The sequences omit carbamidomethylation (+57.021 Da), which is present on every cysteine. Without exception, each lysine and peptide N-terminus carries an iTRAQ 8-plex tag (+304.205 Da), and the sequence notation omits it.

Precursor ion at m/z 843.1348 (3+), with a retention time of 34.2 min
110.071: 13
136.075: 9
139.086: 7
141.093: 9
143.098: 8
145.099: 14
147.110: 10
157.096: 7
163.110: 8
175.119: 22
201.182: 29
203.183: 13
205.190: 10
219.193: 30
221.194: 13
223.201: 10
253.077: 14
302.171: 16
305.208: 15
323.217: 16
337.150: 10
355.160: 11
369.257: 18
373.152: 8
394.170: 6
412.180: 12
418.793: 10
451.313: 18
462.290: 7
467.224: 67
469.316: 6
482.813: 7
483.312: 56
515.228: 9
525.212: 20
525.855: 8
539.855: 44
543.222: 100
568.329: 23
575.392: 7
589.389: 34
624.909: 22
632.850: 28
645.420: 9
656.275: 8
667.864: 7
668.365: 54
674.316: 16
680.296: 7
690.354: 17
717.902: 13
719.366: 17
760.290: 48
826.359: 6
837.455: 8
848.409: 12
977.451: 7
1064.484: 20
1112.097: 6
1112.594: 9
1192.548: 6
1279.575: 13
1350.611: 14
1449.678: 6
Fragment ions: 175.12 -> y1 | 719.37 -> y7 | 848.41 -> y8 | 977.45 -> y9 | 1064.48 -> y10 | 1192.55 -> y11 | 1279.58 -> y12 | 1350.61 -> y13 | 1449.68 -> y14 | 369.26 -> b1++ | 418.79 -> b2++ | 483.31 -> b3++ | 539.86 -> b4++ | 589.39 -> b5++ | 624.91 -> b6++ | 837.46 -> precursor-NH3+++
Sequence: KVEIVASQSEEGTSGLER, probability 99%
Explained intensity: 28% | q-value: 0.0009 | From protein: Pinin/SDK/MemA protein domain-containing protein (C7M84_018164, A0A3R7LV46) | Neutral mass: 2526.383 Da | Order taken from the database: G12-E17

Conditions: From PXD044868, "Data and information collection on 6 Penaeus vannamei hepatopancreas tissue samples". The sample material stems from Penaeus vannamei. Conditions of this sample: material: hepatopancreas; treatment: white spot syndrome virus infection; time: 12 h post infection. The protease here was trypsin. The measurements were made on Q Exactive HF.